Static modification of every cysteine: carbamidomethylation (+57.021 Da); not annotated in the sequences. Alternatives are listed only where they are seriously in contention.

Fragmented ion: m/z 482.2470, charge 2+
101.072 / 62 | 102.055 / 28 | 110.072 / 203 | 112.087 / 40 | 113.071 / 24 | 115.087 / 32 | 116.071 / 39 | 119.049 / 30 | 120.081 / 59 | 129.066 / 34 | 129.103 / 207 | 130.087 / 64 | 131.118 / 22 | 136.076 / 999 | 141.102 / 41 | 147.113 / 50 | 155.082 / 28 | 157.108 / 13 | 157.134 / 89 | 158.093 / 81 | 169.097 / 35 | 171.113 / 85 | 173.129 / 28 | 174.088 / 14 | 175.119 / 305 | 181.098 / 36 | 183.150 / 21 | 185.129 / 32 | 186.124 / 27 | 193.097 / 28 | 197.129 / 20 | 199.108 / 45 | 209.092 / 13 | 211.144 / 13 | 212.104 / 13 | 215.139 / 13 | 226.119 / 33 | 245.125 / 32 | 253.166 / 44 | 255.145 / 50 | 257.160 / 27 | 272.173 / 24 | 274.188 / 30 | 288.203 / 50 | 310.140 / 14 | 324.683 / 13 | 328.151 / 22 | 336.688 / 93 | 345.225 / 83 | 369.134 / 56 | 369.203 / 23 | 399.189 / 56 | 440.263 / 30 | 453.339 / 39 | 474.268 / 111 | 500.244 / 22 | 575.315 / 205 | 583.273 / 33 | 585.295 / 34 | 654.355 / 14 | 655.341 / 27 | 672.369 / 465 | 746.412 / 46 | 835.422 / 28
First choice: GAYPTEAVR, 0.99
Modified residues: none | Chemical formula: C42H66N12O14 | Calculated monoisotopic mass: 962.4821 Da | Precursor error: -2.8 ppm | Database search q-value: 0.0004 | Source protein: Pyruvate kinase (ace-8, Q7RVA8) | Taxon: Neurospora crassa | Precursor neutral mass: 962.479 Da
Fragment matches: 136.076 [immonium Y], 672.369 [y(6)], 175.119 [y(1)], 575.315 [y(5)], 474.268 [y(4)], 336.688 [y(6)²⁺], 171.113 [internal AV], 345.225 [y(3)], 158.093 [y(1)-NH3], 101.072 [a(2)], 399.189 [internal PTEA], 199.108 [internal PT], 112.087 [immonium R-NH3], 181.098 [internal PT-H2O], 129.066 [b(2)], 274.188 [y(2)], 102.055 [immonium E], 257.160 [y(2)-NH3], 655.341 [y(6)-NH3], 328.151 [internal PTE], 310.140 [internal PTE-H2O], 654.355 [y(6)-H2O], 157.108 [y(1)-H2O]

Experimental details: The sample derives from Neurospora crassa. Sample details: strain: FGSC 2489; genotype: wild type; medium: Vogel's salts, pre-grown on 2% sucrose; treatment: D-galacturonic acid + L-rhamnose; dose: 1 mM each; time: 2 minute. The proteins had been digested by trypsin. Acquisition instrument: Q Exactive.